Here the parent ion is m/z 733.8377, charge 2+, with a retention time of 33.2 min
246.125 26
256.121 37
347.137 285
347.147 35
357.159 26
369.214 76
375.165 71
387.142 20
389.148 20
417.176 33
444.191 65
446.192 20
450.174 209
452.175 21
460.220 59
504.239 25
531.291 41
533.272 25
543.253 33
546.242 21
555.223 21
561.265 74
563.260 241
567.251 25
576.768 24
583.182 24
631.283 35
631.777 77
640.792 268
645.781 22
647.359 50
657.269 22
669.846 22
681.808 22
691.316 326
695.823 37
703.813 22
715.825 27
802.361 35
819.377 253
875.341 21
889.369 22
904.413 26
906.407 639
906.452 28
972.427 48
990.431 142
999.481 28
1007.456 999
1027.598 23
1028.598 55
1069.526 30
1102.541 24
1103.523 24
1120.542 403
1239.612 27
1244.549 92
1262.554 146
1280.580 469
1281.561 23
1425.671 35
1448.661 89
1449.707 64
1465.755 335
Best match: SVC(cam)LTSQQIC(cam)DR
ID confidence: very high
Mods: carbamidomethylation on C3 and carbamidomethylation on C10
Molecular formula: C57H99N19O22S2
Calculated monoisotopic mass: 1465.6653 Da
Share of listed intensity explained: 75%
Bonds covered: 8 of 11
Neutral mass: 1465.661 Da
Order not fixed by the main ion series: S1-V2, C10-R12
Peak labels: 1007.456 y8; 906.407 y7; 1280.580 y10; 1120.542 y9; 691.316 y5; 347.137 b3; 640.792 y10++; 819.377 y6; 563.260 y4; 450.174 y3; 1262.554 y10-H2O; 990.431 y8-NH3; 631.777 y10-H2O++; 561.265 b5; 460.220 b4; 802.361 y6-NH3; 543.253 b5-H2O; 999.481 b9-H2O; 904.413 b8; 504.239 y8++; 533.272 a5; 1102.541 y9-H2O; 1103.523 y9-NH3; 889.369 y7-NH3; 681.808 y11-NH3++; 546.242 y4-NH3; 389.148 internal-IC(cam)D

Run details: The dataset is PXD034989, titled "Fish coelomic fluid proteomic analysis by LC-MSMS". Proteolysis: trypsin. The mass spectrometer used for acquisition was timsTOF Pro.